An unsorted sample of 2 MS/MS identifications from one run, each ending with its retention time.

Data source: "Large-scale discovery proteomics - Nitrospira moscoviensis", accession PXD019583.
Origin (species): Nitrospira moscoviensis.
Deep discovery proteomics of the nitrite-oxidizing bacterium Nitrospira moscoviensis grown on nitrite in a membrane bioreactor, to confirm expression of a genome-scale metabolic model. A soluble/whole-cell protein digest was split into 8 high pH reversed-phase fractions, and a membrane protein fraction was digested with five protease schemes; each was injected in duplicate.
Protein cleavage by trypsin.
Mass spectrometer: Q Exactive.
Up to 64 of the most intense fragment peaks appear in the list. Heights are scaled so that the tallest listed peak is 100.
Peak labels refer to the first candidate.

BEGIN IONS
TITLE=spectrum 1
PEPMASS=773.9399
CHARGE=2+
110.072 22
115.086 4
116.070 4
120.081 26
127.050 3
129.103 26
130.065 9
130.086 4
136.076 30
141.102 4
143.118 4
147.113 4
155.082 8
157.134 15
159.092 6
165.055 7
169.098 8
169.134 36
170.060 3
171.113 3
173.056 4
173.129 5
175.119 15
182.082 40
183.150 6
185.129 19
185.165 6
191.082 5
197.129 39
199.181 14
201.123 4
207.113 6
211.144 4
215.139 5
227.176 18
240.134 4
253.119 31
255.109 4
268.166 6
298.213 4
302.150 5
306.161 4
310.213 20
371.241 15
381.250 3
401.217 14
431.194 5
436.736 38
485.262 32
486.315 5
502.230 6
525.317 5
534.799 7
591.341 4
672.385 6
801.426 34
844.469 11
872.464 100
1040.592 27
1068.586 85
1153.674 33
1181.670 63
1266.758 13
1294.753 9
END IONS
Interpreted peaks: {"y1 +Y": 182.08, "y2 +A": 253.12, "b3 +RLT": 371.24, "b5 +PG": 525.32, "b6 +F": 672.39, "b7 +E": 801.43, "b7++": 401.22, "b8 +A": 872.46, "b8++": 436.74, "b9++ +P": 485.26, "b10 +V": 1068.59, "b10++": 534.80, "b11 +L": 1181.67, "b11++": 591.34, "b12 +L": 1294.75, "a8": 844.47, "a10": 1040.59, "a11": 1153.67, "a12": 1266.76, "int(AP-CO)": 141.10, "int(PG)": 155.08, "int(LA-CO)": 157.13, "int(AP)": 169.10, "int(PV-CO)": 169.13, "int(LA)": 185.13, "int(PV)": 197.13, "int(LL-CO)": 199.18, "int(LT)": 215.14, "int(LL)": 227.18, "int(APV)": 268.17, "int(LLA)": 298.21, "int(PGF)": 302.15, "int(PVL)": 310.21, "int(APVL)": 381.25, "int(PGFE)": 431.19, "int(PGFEA)": 502.23, "Imm-F": 120.08, "Imm-Y": 136.08}
Proposed peptides:
  RLTPGFEAPVLLAY (prob. 99%)
RT (min): 34.5

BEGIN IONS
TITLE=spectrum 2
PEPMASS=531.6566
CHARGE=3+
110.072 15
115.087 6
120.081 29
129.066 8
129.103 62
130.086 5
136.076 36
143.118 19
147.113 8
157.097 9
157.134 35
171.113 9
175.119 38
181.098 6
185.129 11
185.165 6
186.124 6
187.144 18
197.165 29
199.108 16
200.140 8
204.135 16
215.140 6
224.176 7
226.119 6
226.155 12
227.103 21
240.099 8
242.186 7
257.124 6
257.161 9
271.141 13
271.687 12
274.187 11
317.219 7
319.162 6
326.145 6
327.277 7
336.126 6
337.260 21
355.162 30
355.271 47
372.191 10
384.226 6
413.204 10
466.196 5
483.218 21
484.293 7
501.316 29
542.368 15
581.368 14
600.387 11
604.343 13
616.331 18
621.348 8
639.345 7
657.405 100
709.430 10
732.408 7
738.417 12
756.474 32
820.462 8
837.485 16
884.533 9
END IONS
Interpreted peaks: {"y1 +R": 175.12, "y2 +V": 274.19, "y4 +NI": 501.32, "y5 +V": 600.39, "y6 +G": 657.41, "y7 +V": 756.47, "y8 +Q": 884.53, "b2 +KL": 242.19, "b3 +I": 355.27, "b5 +PE": 581.37, "b6 +Q": 709.43, "b7 +Q": 837.49, "y2-NH3": 257.16, "y4-NH3": 484.29, "b2-H2O": 224.18, "b3-H2O": 337.26, "b7-NH3": 820.46, "a3": 327.28, "int(GVN)": 271.14, "int(PEQ)": 355.16, "int(QVGV)": 384.23, "int(PEQQ)": 483.22}
Proposed peptides:
  KLIPEQQVGVNIVR (prob. 99%)
RT (min): 20.6